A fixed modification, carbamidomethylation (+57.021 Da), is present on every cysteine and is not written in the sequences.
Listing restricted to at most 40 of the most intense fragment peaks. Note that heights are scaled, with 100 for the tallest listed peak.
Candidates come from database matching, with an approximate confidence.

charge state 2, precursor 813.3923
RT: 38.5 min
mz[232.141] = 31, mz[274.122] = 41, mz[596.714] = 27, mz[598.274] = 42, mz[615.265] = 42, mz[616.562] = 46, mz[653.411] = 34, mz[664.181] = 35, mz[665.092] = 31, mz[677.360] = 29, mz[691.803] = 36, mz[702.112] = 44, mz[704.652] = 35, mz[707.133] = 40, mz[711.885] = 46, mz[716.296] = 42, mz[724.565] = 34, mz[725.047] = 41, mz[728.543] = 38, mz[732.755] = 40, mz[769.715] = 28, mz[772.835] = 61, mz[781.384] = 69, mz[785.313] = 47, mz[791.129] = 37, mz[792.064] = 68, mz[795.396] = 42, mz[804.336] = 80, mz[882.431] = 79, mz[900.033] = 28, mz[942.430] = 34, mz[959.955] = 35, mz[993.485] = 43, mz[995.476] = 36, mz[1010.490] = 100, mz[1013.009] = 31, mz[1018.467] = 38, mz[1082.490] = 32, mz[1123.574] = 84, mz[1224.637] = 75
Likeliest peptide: SGGAETLQTGTYLDGR (0.90)
Modifications: none
Intensity explained: 20%
Backbone bonds with an ion: 5 of 15
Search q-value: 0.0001
From protein: ARM repeat protein (TGME49_249730, A0A125YLM7)
Peak assignments: 232.141 y2 | 781.384 y7 | 882.431 y8 | 1010.490 y9 | 1123.574 y10

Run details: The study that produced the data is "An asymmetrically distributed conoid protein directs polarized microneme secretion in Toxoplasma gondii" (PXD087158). The material is from Toxoplasma gondii ME49. Biotinylated proteins enriched on streptavidin magnetic beads, separated by SDS-PAGE, in-gel reduced, alkylated and trypsin-digested; peptides analysed by LC-MS/MS on Orbitrap Astral and Orbitrap Eclipse. The sample: extract: streptavidin enrichment of biotinylated proteins, in-gel tryptic digest. Digestion of the proteins employed trypsin.